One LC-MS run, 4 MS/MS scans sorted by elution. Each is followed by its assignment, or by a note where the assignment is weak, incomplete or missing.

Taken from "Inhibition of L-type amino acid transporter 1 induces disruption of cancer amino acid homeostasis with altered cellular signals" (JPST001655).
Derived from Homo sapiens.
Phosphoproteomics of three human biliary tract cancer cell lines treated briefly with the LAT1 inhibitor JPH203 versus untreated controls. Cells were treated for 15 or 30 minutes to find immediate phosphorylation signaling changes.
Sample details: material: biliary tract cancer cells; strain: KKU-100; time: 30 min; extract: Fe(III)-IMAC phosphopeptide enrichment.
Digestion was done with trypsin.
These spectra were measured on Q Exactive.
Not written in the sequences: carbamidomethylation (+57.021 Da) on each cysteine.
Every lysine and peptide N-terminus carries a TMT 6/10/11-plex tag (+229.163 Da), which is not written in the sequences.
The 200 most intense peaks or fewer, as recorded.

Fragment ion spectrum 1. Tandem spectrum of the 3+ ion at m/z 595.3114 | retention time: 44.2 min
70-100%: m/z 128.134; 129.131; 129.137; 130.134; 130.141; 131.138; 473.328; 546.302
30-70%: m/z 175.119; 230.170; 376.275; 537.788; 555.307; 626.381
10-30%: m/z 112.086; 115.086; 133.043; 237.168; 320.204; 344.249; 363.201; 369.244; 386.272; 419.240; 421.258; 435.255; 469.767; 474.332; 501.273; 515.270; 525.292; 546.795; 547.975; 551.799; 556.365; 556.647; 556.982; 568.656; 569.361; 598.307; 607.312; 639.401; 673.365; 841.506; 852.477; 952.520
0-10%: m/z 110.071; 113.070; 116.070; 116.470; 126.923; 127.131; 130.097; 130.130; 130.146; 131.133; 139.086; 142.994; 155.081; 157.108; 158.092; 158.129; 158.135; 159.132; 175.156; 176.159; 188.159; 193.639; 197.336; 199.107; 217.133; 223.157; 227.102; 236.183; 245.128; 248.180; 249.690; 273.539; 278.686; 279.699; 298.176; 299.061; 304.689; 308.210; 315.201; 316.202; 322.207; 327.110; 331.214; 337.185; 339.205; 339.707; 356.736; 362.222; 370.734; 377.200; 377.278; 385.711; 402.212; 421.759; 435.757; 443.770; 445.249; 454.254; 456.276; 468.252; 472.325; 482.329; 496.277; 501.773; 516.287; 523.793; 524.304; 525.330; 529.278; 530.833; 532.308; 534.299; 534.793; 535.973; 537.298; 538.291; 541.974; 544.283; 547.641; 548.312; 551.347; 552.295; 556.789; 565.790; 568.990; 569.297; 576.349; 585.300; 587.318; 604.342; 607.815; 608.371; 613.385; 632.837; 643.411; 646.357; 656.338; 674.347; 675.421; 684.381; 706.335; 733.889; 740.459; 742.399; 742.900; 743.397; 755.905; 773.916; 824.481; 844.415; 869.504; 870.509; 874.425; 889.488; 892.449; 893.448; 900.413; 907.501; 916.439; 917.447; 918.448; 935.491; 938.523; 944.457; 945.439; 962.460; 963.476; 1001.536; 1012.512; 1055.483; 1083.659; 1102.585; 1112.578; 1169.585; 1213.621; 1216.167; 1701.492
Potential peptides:
- RISGPECTT[+79.9663]PK	90%
- RISGPECT[+79.9663]TPK	5%
PTMs: phosphorylation on T9
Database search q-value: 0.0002
Protein's organism: Homo sapiens
Ion assignments for the first candidate: 112.09 = immonium R-NH3, 127.13 = reporter, 128.13 = reporter, 129.13 = reporter, 129.14 = reporter, 130.13 = reporter, 130.13 = reporter, 130.14 = reporter, 130.15 = reporter, 131.13 = reporter, 131.14 = reporter, 133.04 = immonium C(cam), 193.64 = b1²⁺, 230.17 = whole tag, 237.17 = y2²⁺, 278.69 = y3-H3PO4²⁺, 322.21 = b4²⁺, 362.22 = b5-NH3²⁺, 370.73 = b5²⁺, 376.28 = y1, 377.28 = y1 M+1, 386.27 = b1, 435.26 = b6²⁺, 435.76 = b6²⁺ M+1, 473.33 = y2, 474.33 = y2 M+1, 482.33 = b2-NH3, 515.27 = b7²⁺, 556.37 = y3-H3PO4, 556.79 = b8-H2O²⁺, 565.79 = b8²⁺, 569.36 = b3-NH3, 607.31 = b9-H3PO4²⁺, 607.82 = b9-H3PO4²⁺ M+1, 626.38 = b4-NH3, 643.41 = b4, 740.46 = b5, 841.51 = a6, 852.48 = b6-NH3, 869.50 = b6, 870.51 = b6 M+1, 1012.51 = b7-NH3, 1112.58 = b8-H2O, 1213.62 = b9-H3PO4

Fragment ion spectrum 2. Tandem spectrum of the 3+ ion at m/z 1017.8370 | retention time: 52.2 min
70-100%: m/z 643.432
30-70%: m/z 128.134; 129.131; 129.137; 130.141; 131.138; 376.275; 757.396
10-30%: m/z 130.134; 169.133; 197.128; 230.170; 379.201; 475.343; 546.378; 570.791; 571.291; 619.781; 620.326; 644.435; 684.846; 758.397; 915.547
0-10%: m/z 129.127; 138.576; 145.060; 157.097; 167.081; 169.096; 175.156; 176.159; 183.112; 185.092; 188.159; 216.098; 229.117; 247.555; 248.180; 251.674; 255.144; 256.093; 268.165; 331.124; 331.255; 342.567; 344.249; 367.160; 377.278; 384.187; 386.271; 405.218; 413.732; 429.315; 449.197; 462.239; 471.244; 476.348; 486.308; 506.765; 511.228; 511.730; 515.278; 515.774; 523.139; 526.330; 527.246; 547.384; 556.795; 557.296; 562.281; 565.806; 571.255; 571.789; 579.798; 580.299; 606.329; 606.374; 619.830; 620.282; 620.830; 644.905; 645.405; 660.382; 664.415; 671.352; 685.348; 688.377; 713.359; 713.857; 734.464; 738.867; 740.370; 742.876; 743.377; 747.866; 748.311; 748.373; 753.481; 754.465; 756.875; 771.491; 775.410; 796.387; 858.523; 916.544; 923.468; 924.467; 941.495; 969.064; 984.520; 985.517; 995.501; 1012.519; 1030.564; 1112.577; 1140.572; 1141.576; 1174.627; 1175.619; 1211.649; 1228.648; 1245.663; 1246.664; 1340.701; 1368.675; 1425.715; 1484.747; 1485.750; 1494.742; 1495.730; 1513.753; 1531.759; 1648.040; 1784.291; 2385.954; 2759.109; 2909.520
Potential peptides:
- RACAS[+79.9663]PSAQVEGSPVAGSDGSQPAVK	90%
- RACASPS[+79.9663]AQVEGSPVAGSDGSQPAVK	10%
PTMs: phosphorylation on S5
Protein's organism: Homo sapiens
Ion assignments for the first candidate: 128.13 = reporter, 129.13 = reporter, 129.13 = reporter, 129.14 = reporter, 130.13 = reporter, 130.14 = reporter, 131.14 = reporter, 145.06 = int(GS), 157.10 = int(PS-CO), 167.08 = int(PS-H2O), 169.10 = int(PA), 169.13 = int(PV-CO), 185.09 = int(PS), 197.13 = int(PV), 216.10 = int(SQ), 229.12 = int(VE), 230.17 = whole tag, 268.17 = int(PVA), 331.12 = int(AGSD), 376.28 = y1, 377.28 = y1 M+1, 379.20 = b5-H3PO4²⁺, 384.19 = int(PSAQ), 386.27 = b1, 429.32 = a2, 471.24 = b7-H3PO4²⁺, 475.34 = y2, 476.35 = y2 M+1, 506.77 = b8-H3PO4²⁺, 511.23 = b7-H2O²⁺, 511.73 = b7-H2O²⁺ M+1, 527.25 = int(PVAGSD), 546.38 = y3, 547.38 = y3 M+1, 570.79 = b9-H3PO4²⁺, 571.29 = b9-H3PO4²⁺ M+1, 571.79 = b9-H3PO4²⁺ M+2, 619.78 = b9²⁺, 620.28 = b9²⁺ M+1, 620.33 = b10-H3PO4²⁺, 620.83 = b10-H3PO4²⁺ M+1, 643.43 = y4, 644.44 = y4 M+1, 660.38 = a4, 671.35 = b4-NH3, 684.85 = b11-H3PO4²⁺, 685.35 = b11-H3PO4²⁺ M+1, 688.38 = b4, 713.36 = b12-H3PO4²⁺, 713.86 = b12-H3PO4²⁺ M+1, 754.47 = y5-NH3, 756.88 = b13-H3PO4²⁺, 757.40 = b5-H3PO4, 758.40 = b5-H3PO4 M+1, 771.49 = y5, 858.52 = y6, 915.55 = y7, 916.54 = y7 M+1, 1012.52 = b8-H3PO4, 1030.56 = y8, 1140.57 = b9-H3PO4, 1141.58 = b9-H3PO4 M+1, 1174.63 = y10, 1245.66 = y11, 1246.66 = y11 M+1, 1368.68 = b11-H3PO4, 1425.72 = b12-H3PO4

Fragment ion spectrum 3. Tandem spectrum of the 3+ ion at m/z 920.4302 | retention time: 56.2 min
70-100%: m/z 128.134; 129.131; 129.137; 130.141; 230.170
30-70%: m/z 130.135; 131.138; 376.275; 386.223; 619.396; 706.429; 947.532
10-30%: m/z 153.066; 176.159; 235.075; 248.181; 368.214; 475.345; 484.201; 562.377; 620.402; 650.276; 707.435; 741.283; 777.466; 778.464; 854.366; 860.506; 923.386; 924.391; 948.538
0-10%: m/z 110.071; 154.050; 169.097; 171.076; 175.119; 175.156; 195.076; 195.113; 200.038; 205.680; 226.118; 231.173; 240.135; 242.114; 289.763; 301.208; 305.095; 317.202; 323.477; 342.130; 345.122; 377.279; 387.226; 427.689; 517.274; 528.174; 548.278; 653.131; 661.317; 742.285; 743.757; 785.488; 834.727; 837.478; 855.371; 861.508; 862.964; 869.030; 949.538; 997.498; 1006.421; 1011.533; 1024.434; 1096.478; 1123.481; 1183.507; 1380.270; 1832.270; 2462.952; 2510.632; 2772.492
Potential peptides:
- SS[+79.9663]PCLSTASQM[+15.9949]SSVSM[+15.9949]ASGSVK	98%
PTMs: phosphorylation on S2, oxidation on M11 and oxidation on M16
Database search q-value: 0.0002
Protein's organism: Homo sapiens
Ion assignments: 128.13 = reporter, 129.13 = reporter, 129.14 = reporter, 130.14 = reporter, 130.14 = reporter, 131.14 = reporter, 230.17 = whole tag, 231.17 = whole tag M+1, 235.08 = int(M[+15.9949]S), 317.20 = b1, 376.28 = y1, 377.28 = y1 M+1, 386.22 = b2-H3PO4, 387.23 = b2-H3PO4 M+1, 475.35 = y2, 484.20 = b2, 562.38 = y3, 619.40 = y4, 620.40 = y4 M+1, 706.43 = y5, 707.44 = y5 M+1, 741.28 = b4, 742.29 = b4 M+1, 777.47 = y6, 778.46 = y6 M+1, 854.37 = b5, 855.37 = b5 M+1, 860.51 = y7-CH4SO, 861.51 = y7-CH4SO M+1, 923.39 = b6-H2O, 924.39 = b6-H2O M+1, 947.53 = y8-CH4SO, 948.54 = y8-CH4SO M+1, 949.54 = y8-CH4SO M+2, 1011.53 = y8, 1024.43 = b7-H2O

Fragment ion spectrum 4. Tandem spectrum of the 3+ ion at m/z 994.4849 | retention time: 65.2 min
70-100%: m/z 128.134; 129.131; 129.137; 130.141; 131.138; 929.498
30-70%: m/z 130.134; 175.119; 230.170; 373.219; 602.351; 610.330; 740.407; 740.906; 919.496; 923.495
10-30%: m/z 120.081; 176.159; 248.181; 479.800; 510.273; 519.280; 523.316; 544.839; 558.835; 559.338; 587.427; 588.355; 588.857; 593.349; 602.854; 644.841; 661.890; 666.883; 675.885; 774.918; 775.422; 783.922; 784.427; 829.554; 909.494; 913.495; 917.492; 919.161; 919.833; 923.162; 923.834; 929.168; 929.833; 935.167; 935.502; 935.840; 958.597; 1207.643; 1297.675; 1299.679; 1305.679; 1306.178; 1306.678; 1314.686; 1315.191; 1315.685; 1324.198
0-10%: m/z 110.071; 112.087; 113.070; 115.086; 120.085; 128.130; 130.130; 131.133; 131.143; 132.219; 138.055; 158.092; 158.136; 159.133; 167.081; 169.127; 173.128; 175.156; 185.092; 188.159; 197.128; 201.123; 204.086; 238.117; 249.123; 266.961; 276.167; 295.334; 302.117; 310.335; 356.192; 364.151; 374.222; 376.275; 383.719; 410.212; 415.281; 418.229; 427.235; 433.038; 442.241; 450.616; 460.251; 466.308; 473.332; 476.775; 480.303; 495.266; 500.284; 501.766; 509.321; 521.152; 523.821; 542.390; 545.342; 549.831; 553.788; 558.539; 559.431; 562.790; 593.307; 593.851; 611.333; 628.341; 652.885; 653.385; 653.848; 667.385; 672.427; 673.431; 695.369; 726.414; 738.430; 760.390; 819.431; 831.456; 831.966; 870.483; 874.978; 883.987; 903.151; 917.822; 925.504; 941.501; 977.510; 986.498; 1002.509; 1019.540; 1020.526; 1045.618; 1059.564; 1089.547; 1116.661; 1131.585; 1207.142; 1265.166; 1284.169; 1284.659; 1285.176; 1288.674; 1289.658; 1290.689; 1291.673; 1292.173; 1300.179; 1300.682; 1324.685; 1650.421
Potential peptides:
- KLEESASFESLS[+79.9663]PSSRPAS[+79.9663]PTR	55%
- KLEESASFES[+79.9663]LSPSSRPAS[+79.9663]PTR	25%
- KLEESASFESLSPS[+79.9663]SRPAS[+79.9663]PTR	5%
Protein's organism: Homo sapiens
Ion assignments for the first candidate: 112.09 = immonium R-NH3, 120.08 = immonium F, 128.13 = reporter, 128.13 = reporter, 129.13 = reporter, 129.14 = reporter, 130.13 = reporter, 130.13 = reporter, 130.14 = reporter, 131.13 = reporter, 131.14 = reporter, 131.14 = reporter, 158.09 = y1-NH3, 167.08 = int(PS-H2O), 173.13 = int(SL-CO), 175.12 = y1, 185.09 = int(PS), 201.12 = int(SL), 230.17 = whole tag, 276.17 = y2, 356.19 = y3-NH3, 364.15 = int(SFE), 373.22 = y3, 374.22 = y3 M+1, 383.72 = y7-H3PO4²⁺, 415.28 = b3²⁺, 427.24 = y8-H3PO4²⁺, 442.24 = y4-H3PO4, 479.80 = b4²⁺, 480.30 = b4²⁺ M+1, 519.28 = y10-H3PO4²⁺, 523.32 = b5²⁺, 523.82 = b5²⁺ M+1, 549.83 = b6-H2O²⁺, 558.84 = b6²⁺, 559.34 = b6²⁺ M+1, 559.43 = a1, 587.43 = b1, 593.35 = b7-H2O²⁺, 593.85 = b7-H2O²⁺ M+1, 602.35 = b7²⁺, 602.85 = b7²⁺ M+1, 610.33 = y6-H3PO4, 611.33 = y6-H3PO4 M+1, 666.88 = b8-H2O²⁺, 667.39 = b8-H2O²⁺ M+1, 675.89 = b8²⁺, 740.41 = b9²⁺, 740.91 = b9²⁺ M+1, 774.92 = b10-H2O²⁺, 775.42 = b10-H2O²⁺ M+1, 783.92 = b10²⁺, 784.43 = b10²⁺ M+1, 829.55 = b3, 831.46 = b11-H2O²⁺, 874.98 = b12-H3PO4²⁺, 923.50 = b13-H3PO4²⁺, 958.60 = b4, 1045.62 = b5, 1116.66 = b6